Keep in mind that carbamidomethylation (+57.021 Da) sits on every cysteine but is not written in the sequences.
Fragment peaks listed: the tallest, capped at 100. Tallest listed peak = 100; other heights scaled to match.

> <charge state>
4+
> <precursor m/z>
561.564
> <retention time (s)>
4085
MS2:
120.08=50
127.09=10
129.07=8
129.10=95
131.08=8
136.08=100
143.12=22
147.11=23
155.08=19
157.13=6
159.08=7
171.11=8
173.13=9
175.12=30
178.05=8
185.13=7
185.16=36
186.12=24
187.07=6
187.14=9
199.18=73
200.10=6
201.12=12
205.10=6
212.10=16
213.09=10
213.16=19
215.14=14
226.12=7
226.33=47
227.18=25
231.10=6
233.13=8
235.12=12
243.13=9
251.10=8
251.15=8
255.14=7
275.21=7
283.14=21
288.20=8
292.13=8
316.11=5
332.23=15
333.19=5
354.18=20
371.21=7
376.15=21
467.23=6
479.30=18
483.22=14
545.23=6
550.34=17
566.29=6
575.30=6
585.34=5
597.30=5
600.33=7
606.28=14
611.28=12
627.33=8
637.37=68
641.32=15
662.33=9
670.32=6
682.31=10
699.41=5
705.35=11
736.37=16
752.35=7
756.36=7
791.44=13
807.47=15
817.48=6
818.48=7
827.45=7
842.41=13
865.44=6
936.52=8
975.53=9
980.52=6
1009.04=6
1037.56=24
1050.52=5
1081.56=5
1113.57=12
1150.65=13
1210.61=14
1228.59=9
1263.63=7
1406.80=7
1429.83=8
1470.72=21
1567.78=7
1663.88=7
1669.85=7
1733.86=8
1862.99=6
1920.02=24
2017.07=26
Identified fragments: 147.11 -> y1, 275.21 -> y2, 332.23 -> y3, 479.30 -> y4, 550.34 -> y5, 637.37 -> y6, 807.47 -> y8, 936.52 -> y9, 1037.56 -> y10, 1150.65 -> y11, 1406.80 -> y14, 1862.99 -> y19, 1920.02 -> y20, 2017.07 -> y21, 1009.04 -> y21++, 227.18 -> b2, 129.10 -> y1-H2O, 199.18 -> a2, 200.10 -> internal-GAA, 212.10 -> internal-PGG, 283.14 -> internal-PGGA, 333.19 -> internal-FGK, 354.18 -> internal-PGGAA, 483.22 -> internal-PGGAAE, 120.08 -> Imm-F
Ranked matches:
1. ILPGGAAEQAGKLTEAVSAFGKK | almost certain, 99%
Calculated mass: 2242.2321 Da | Matched intensity: 41% | From protein: Protein bassoon (Bsn, O88778) | Residues: 3911-3933 | Species: Rattus norvegicus | Stretches of unproven order: G5-Q9, A10-K12, A16-V17

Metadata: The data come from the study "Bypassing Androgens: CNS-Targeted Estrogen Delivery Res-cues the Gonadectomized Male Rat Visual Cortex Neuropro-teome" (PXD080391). Taxon: Rattus norvegicus. The study asks how androgen deprivation by orchiectomy changes the visual cortex proteome of male Brown Norway rats. It also tests whether brain-targeted estradiol delivery from DHED prodrug eye drops reverses these changes. The discovery comparison is intact (naive) versus orchiectomized rats, n=5 each; a second set compares orchiectomized rats given DHED or vehicle eye drops for 21 days. The sample: strain: Brown Norway; material: visual cortex; treatment: orchiectomy. The protease here was trypsin. Recorded on Orbitrap Exploris 480.